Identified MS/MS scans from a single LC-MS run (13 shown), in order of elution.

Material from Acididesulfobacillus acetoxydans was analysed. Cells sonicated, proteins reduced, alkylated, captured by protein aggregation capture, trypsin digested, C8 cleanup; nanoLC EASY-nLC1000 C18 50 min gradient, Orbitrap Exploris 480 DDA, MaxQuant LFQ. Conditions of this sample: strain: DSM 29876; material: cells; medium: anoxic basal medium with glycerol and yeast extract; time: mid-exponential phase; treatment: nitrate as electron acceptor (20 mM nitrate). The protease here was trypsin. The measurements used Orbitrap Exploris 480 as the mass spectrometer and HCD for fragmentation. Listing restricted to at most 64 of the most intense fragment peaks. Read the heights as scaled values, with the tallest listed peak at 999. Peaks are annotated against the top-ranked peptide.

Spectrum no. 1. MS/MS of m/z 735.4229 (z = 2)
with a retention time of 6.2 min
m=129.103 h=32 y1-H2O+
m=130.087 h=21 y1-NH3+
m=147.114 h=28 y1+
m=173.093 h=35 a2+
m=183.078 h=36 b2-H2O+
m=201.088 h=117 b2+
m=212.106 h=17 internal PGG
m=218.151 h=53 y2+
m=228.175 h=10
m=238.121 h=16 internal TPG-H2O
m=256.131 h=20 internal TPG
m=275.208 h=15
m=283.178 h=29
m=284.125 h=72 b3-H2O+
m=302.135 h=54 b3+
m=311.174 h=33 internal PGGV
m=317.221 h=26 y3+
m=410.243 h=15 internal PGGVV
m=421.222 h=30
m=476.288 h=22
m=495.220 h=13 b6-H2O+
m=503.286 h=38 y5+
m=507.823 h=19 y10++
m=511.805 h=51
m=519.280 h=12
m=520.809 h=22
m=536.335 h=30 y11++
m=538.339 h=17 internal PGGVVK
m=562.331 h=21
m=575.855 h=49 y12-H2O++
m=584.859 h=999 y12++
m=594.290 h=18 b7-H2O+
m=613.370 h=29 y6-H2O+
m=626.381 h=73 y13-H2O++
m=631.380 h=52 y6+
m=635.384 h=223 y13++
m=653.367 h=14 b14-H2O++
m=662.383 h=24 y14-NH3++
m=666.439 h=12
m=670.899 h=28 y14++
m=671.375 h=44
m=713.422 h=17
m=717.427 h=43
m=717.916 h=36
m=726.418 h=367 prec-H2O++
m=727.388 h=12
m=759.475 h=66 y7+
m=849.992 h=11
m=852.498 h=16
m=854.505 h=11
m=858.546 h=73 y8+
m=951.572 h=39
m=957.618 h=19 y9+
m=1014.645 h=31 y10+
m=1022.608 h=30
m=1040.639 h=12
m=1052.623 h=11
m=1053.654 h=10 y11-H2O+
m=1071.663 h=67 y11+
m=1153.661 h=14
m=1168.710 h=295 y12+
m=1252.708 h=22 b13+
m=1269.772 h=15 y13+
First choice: EATPGGVVKKGEVAK (confidence 0.99)
PTMs: none
Calculated monoisotopic mass: 1468.8249 Da
Error: +4.3 ppm
Protein's organism: Acididesulfobacillus acetoxydans
Neutral mass: 1468.831 Da

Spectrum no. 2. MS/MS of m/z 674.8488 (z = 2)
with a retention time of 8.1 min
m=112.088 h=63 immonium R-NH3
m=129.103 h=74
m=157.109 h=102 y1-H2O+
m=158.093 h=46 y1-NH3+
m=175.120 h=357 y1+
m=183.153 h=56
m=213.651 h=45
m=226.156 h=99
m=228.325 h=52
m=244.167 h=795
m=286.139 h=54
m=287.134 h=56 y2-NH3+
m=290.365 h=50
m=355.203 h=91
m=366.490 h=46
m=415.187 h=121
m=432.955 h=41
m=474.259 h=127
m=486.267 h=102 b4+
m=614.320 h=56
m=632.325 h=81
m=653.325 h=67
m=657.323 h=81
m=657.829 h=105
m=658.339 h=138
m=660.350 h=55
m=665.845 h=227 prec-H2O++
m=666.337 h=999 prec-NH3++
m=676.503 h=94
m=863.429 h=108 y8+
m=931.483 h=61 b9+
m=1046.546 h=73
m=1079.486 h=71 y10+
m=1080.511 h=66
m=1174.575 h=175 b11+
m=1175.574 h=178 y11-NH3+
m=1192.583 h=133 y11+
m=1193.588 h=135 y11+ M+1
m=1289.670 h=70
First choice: RLSELSSGTNER (confidence 0.90)
PTMs: none
Calculated monoisotopic mass: 1347.6743 Da
Error: +6.5 ppm
Protein's organism: Acididesulfobacillus acetoxydans
Neutral mass: 1347.683 Da

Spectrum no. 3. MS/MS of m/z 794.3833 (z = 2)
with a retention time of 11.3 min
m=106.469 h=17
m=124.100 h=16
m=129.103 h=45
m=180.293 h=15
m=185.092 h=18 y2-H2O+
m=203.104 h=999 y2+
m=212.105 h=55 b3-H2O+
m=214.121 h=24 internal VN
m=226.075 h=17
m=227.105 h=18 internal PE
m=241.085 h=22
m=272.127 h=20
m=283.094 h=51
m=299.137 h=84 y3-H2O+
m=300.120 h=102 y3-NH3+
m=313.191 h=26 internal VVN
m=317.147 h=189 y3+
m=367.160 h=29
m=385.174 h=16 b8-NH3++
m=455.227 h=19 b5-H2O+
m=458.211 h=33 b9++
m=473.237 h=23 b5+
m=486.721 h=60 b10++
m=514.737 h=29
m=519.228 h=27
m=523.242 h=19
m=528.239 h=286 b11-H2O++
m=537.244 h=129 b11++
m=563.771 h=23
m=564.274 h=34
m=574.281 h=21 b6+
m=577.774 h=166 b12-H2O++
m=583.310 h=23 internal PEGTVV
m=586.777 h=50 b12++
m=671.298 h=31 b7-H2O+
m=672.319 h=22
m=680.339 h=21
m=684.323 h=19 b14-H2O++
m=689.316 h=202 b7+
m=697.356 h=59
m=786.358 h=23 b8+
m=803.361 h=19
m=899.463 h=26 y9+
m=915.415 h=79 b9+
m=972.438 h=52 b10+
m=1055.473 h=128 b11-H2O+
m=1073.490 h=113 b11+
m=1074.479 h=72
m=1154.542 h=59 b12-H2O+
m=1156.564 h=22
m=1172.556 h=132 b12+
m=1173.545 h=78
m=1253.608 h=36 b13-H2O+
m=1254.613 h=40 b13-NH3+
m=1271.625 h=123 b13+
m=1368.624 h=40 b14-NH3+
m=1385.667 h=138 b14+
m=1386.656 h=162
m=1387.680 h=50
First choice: TGAKDTDPEGTVVNPS (confidence 0.99)
PTMs: none
Calculated monoisotopic mass: 1586.7424 Da
Error: +6.1 ppm
Protein's organism: Acididesulfobacillus acetoxydans
Neutral mass: 1586.752 Da

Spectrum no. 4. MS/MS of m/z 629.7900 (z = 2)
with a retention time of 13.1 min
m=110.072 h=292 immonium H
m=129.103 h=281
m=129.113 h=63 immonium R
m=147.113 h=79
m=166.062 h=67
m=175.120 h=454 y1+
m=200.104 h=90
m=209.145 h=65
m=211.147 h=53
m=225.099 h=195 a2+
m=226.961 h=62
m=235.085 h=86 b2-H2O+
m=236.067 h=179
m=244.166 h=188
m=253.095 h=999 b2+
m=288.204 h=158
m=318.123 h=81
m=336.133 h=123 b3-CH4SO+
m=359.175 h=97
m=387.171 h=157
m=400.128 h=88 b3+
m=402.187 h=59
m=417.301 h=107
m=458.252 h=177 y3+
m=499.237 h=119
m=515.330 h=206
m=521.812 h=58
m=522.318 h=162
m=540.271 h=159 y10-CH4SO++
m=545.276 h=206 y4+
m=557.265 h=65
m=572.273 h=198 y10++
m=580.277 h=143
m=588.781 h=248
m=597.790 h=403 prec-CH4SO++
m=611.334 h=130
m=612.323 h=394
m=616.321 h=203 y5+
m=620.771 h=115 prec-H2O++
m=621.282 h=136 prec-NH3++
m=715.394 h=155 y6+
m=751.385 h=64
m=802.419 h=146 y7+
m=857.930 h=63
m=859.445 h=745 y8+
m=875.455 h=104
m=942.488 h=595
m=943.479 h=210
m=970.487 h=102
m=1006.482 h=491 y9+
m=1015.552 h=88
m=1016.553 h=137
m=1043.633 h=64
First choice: DHM(ox)GSVASPWR (confidence 0.99)
PTMs: oxidation on M3
Calculated monoisotopic mass: 1257.5561 Da
Error: +7.5 ppm
Protein's organism: Acididesulfobacillus acetoxydans
Neutral mass: 1257.565 Da

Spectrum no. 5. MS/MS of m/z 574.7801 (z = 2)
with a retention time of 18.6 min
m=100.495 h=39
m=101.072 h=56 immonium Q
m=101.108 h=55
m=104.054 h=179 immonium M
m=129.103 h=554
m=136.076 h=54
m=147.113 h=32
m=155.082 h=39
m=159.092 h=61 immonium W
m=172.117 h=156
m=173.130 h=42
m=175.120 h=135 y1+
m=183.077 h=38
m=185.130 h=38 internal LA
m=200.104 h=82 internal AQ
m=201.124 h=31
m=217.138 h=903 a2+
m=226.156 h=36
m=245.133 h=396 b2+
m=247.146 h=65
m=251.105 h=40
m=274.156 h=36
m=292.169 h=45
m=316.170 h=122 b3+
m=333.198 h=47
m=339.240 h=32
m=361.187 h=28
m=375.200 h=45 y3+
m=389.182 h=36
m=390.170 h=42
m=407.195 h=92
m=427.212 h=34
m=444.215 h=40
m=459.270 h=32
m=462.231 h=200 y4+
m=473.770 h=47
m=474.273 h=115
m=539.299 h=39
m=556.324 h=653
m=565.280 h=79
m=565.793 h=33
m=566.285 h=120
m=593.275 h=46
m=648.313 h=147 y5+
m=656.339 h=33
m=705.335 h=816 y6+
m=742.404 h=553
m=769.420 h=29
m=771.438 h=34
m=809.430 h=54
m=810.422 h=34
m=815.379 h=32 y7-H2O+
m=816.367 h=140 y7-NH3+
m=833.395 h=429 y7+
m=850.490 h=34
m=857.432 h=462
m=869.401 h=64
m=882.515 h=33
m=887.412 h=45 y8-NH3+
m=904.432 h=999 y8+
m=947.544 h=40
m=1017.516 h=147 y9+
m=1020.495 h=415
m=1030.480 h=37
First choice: MLAQGWSAER (confidence 0.99)
PTMs: none
Calculated monoisotopic mass: 1147.5444 Da
Error: +1.1 ppm
Protein's organism: Acididesulfobacillus acetoxydans
Neutral mass: 1147.546 Da
Probable second peptide in the scan: KYDWPGNIR [z=2] - b2+ 292.169, b3+ 407.195, y4+ 459.270, y5+ 556.324, b4+ 593.275, y6+ 742.404, y7+ 857.432, y8+ 1020.495

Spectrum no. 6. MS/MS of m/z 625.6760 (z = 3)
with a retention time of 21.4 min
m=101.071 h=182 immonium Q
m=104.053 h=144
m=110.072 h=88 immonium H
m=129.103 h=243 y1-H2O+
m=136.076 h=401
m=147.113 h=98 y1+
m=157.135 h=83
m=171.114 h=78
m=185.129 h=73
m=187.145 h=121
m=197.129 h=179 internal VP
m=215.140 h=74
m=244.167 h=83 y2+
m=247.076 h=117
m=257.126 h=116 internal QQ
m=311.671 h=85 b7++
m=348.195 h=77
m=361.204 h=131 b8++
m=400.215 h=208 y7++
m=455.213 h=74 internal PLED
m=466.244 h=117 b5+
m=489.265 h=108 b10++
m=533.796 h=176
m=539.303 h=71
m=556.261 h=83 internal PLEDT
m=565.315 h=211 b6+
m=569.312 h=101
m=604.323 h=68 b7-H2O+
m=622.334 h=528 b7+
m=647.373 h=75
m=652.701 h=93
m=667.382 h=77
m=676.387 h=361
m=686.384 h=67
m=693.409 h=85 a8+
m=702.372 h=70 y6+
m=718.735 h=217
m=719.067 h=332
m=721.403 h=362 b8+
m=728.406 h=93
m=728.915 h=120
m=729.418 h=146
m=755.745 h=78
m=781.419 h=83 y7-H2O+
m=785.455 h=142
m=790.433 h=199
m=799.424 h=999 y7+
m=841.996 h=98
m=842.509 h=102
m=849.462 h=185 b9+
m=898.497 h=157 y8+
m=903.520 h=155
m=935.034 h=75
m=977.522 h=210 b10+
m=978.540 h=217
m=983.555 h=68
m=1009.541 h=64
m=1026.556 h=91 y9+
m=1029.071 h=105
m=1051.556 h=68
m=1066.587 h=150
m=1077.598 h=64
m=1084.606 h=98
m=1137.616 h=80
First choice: HGASLVGVQQVPLEDTPK (confidence 0.99)
PTMs: none
Calculated monoisotopic mass: 1873.9898 Da
Error: +8.7 ppm
Protein's organism: Acididesulfobacillus acetoxydans
Neutral mass: 1874.006 Da

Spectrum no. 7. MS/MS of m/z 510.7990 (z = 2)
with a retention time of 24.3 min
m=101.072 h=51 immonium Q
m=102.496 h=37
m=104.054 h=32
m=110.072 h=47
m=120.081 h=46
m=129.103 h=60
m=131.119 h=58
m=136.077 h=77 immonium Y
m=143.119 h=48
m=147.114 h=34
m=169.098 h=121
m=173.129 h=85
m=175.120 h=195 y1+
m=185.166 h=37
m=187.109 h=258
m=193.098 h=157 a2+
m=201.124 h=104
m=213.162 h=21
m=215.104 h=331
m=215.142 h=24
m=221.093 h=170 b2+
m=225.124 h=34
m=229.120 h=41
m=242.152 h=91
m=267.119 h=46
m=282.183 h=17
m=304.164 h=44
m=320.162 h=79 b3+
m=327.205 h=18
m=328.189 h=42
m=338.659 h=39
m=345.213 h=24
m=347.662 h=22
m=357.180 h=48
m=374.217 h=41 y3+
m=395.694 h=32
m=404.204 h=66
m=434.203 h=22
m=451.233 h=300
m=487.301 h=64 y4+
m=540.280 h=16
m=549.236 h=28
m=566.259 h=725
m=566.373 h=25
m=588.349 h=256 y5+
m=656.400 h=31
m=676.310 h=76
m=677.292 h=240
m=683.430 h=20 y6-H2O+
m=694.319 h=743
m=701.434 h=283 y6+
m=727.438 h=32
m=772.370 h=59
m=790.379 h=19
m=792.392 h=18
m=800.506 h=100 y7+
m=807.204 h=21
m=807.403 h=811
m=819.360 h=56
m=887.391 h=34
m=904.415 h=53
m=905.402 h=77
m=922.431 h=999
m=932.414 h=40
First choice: GYVLTLQAR (confidence 0.99)
PTMs: none
Calculated monoisotopic mass: 1019.5764 Da
Error: +6.9 ppm
Protein's organism: Acididesulfobacillus acetoxydans
Neutral mass: 1019.583 Da
Probable second peptide in the scan: VDLQDFER [z=2] - b2+ 215.104, y2+ 304.164, b3+ 328.189, y3+ 451.233, y4+ 566.259, y5+ 694.319, y6+ 807.403, y7+ 922.431

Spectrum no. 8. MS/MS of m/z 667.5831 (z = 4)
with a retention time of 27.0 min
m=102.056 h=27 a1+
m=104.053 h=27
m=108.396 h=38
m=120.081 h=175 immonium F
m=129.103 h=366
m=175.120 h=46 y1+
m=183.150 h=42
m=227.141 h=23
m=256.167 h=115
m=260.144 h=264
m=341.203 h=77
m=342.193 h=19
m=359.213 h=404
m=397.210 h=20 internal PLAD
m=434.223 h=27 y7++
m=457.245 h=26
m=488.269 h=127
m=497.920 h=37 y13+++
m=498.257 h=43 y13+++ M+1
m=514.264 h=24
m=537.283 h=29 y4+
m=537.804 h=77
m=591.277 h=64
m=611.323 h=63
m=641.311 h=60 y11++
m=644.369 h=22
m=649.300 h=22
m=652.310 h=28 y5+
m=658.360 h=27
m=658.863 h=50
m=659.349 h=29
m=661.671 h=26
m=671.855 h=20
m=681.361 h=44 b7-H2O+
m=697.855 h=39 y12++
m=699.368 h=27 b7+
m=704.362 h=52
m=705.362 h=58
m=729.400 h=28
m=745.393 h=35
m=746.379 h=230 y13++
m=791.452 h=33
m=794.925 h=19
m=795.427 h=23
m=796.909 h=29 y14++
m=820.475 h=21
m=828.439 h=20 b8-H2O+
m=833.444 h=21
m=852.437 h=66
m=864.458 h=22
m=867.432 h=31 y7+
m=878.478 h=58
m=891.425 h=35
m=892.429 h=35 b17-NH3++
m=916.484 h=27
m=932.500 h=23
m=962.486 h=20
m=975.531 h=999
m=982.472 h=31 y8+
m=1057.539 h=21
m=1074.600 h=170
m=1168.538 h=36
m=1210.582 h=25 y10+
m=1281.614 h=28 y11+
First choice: ELKEAGAFNDTPLADLDSKDYAQR (confidence 0.90)
PTMs: none
Calculated monoisotopic mass: 2666.2824 Da
Error: +7.8 ppm
Neutral mass: 2666.303 Da
Probable second peptide in the scan: MKVPSFELQVR [z=2] - b2+ 260.144, b3+ 359.213, y7+ 878.478, b8+ 932.500, y8+ 975.531, y9+ 1074.600

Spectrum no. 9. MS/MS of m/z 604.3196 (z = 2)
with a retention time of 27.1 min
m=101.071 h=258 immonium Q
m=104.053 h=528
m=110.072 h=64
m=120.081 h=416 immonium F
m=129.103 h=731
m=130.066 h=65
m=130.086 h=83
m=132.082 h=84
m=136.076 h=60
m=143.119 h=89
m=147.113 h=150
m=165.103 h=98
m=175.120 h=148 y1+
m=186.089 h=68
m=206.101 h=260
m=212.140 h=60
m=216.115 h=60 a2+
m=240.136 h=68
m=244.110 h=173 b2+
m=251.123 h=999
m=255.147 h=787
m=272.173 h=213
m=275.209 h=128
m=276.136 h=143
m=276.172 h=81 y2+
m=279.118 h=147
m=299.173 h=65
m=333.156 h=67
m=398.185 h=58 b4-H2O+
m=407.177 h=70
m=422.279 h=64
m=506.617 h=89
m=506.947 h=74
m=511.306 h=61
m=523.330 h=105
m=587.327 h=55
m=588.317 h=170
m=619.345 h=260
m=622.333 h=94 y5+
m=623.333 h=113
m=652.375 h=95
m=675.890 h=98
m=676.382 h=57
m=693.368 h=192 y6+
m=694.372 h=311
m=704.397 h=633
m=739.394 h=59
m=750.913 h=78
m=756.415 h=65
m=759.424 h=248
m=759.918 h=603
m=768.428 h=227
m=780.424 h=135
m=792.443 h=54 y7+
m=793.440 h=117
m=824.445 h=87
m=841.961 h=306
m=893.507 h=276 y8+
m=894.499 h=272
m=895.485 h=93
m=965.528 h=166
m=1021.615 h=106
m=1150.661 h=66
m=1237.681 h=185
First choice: GWATVAAFQTR (confidence 0.90)
PTMs: none
Calculated monoisotopic mass: 1206.6146 Da
Error: +8.3 ppm
Protein's organism: Acididesulfobacillus acetoxydans
Neutral mass: 1206.625 Da

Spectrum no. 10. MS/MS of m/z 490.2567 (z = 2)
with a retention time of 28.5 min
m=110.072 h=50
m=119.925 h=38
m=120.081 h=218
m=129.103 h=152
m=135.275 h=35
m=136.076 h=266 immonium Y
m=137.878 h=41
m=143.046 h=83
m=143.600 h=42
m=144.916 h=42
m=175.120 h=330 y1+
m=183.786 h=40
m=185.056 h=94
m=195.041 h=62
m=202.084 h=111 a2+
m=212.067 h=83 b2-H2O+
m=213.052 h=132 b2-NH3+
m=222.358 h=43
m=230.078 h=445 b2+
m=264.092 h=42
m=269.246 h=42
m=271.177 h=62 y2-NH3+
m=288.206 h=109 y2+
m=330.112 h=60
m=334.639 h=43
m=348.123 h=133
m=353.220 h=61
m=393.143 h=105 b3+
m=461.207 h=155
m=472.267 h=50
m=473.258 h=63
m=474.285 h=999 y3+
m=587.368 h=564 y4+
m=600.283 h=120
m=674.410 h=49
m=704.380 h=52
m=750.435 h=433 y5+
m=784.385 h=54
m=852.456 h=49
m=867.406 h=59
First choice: DNYIWIR (confidence 0.99)
PTMs: none
Calculated monoisotopic mass: 978.4923 Da
Error: +6.7 ppm
Protein's organism: Acididesulfobacillus acetoxydans
Neutral mass: 978.499 Da

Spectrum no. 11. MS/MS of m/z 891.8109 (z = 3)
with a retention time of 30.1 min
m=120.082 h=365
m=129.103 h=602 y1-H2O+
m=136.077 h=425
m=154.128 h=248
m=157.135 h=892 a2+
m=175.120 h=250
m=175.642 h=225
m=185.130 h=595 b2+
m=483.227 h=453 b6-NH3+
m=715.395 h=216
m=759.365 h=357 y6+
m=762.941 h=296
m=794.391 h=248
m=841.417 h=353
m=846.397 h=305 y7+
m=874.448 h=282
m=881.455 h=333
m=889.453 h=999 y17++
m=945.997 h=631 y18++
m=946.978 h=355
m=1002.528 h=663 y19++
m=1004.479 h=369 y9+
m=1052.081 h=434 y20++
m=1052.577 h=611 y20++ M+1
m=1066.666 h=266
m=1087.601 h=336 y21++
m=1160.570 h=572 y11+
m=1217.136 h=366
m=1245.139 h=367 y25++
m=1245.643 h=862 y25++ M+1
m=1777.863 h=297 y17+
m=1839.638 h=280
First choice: ALGSGNAVLLPNHGLVGVGTSPEEAWK (confidence 0.90)
PTMs: none
Calculated monoisotopic mass: 2672.3922 Da
Error: +7.0 ppm
Protein's organism: Acididesulfobacillus acetoxydans
Neutral mass: 2672.411 Da

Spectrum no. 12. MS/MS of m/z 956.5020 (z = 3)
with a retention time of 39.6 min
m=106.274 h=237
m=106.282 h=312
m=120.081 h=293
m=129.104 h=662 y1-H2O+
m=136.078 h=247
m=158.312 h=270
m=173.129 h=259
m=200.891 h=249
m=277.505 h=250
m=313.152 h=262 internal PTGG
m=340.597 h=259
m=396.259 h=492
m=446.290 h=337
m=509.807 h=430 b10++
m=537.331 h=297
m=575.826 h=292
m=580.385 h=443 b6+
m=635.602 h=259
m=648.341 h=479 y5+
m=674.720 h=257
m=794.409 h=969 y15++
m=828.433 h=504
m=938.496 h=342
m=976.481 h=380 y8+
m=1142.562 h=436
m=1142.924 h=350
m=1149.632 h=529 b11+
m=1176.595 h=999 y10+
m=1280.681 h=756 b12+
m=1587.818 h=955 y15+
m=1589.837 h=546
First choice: AIKGPLPQVNMMPTGGVSLDNVSDWIK (confidence 0.90)
PTMs: none
Calculated monoisotopic mass: 2866.4721 Da
Error: +4.2 ppm
Protein's organism: Acididesulfobacillus acetoxydans
Neutral mass: 2866.484 Da

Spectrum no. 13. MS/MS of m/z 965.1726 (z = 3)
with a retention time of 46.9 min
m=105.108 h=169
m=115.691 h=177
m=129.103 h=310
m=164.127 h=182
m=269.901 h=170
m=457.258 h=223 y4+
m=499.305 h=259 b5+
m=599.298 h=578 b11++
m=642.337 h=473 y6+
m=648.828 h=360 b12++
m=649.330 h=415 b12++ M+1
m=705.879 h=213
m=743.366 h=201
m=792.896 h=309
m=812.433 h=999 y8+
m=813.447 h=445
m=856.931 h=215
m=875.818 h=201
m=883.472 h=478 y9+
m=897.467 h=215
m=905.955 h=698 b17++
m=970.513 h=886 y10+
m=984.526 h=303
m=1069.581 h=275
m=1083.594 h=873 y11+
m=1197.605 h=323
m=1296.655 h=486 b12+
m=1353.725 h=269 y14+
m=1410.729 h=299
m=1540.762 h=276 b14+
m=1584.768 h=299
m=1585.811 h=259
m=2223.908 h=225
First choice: RAGITPEEVDEVIMGNVLSAGLGQNPAR (confidence 0.90)
PTMs: none
Calculated monoisotopic mass: 2892.4764 Da
Error: +6.8 ppm
Protein's organism: Acididesulfobacillus acetoxydans
Neutral mass: 2892.496 Da